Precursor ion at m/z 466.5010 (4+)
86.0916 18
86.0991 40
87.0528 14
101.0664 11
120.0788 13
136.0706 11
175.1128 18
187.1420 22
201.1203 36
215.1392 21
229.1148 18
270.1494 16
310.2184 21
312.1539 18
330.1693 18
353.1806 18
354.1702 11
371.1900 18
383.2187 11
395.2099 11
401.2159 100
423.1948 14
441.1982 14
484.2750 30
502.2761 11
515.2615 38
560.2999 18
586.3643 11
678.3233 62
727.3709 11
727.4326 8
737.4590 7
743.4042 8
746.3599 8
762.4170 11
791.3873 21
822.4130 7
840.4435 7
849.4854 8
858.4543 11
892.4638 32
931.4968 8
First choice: ITISSLQDLTLYNPER
Est. probability: 0.90
Modified residues: none
Formula: C82H135N21O28
Calculated monoisotopic mass: 1861.9785 Da
Precursor error: -2.0 ppm
Matched intensity: 52%
Cleavages seen: 6 of 15
Measured neutral mass: 1861.975 Da
Stretches of unproven order: I1-T2, I3-D8, T10-L11, P14-R16
Ion assignments: 86.0991: imm(L/I) | 187.1420: a2 | 215.1392: b2 | 310.2184: b3-H2O | 312.1539: internal-DLT-H2O | 330.1693: internal-DLT | 401.2159: y3 | 484.2750: b5-H2O | 515.2615: y4 | 678.3233: y5 | 840.4435: b8-H2O | 858.4543: b8 | 892.4638: y7

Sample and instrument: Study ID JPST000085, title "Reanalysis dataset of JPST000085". Taxonomy: Homo sapiens. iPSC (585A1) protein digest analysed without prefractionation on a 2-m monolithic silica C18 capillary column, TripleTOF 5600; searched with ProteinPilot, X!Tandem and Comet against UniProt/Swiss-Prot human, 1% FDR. The enzyme used for digestion was trypsin. Source instrument: TripleTOF 5600.